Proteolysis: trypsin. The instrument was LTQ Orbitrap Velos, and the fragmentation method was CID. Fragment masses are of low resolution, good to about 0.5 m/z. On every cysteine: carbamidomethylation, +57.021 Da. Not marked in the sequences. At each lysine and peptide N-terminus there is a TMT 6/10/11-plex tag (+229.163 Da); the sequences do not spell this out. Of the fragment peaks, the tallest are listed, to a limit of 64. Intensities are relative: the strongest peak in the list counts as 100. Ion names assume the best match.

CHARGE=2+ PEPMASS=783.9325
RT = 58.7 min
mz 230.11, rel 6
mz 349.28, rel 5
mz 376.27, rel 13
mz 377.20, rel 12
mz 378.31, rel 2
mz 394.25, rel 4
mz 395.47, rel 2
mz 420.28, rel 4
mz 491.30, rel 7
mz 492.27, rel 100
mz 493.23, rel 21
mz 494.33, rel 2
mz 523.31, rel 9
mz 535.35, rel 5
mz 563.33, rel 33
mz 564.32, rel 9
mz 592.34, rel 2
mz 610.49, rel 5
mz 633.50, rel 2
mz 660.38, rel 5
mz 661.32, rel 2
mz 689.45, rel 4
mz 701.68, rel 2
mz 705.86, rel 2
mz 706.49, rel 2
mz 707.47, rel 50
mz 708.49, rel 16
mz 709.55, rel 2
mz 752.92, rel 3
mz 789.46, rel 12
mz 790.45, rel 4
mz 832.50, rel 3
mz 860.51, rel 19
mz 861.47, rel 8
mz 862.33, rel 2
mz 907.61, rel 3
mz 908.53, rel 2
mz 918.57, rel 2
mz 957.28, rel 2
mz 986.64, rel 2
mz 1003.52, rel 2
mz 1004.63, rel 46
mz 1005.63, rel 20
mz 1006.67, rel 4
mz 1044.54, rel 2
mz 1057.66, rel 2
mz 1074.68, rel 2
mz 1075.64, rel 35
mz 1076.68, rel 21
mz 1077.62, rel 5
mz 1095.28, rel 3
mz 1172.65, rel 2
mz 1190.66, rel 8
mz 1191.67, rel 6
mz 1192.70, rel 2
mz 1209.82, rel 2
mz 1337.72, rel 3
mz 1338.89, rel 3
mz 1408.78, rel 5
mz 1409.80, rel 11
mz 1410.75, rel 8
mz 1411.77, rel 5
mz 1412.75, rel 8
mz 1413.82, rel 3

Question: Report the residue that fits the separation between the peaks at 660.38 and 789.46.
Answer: Spacing 129.08 -> glutamate (E), residue mass 129.04.

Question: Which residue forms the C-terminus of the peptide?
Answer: K, that is, lysine.

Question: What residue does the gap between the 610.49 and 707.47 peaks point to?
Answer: Between the peaks lies a gap of 96.98, matching proline (P), for which the residue mass is 97.05.

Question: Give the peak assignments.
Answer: 492.27 = b2 | 707.47 = y4 | 1004.63 = y7 | 1075.64 = y8 | 563.33 = b3 | 1076.68 = y8 iso1 | 493.23 = b2 iso1 | 1005.63 = y7 iso1 | 860.51 = b6 | 708.49 = y4 iso1 | 376.27 = y1 | 789.46 = b5 | 564.32 = b3 iso1 | 523.31 = y2 | 1190.66 = y9 | 861.47 = b6 iso1 | 1191.67 = b9 | 535.35 = a3 | 610.49 = y3 | 349.28 = a1 | 660.38 = b4 | 790.45 = b5 iso1 | 689.45 = y4-18 | 832.50 = a6 | 907.61 = y6 | 592.34 = y3-18 | 908.53 = y6 iso1 | 1044.54 = b8 | 1057.66 = y8-18 | 1192.70 = b9 iso1 | 1172.65 = y9-18 | 661.32 = b4 iso1 | 986.64 = y7-18

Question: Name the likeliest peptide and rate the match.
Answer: FDAPEAPSFK (confidence 99%)

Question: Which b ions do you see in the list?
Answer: b2, b3, b4, b5, b6, b8 and b9.

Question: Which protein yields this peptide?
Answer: Uncharacterized protein (PCAL00307_LOCUS12173, A0A7S3ZX61), residues 219 to 228; it is shared, with other genes numbering 2.

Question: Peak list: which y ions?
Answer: y1, y2, y3, y4, y6, y7, y8 and y9.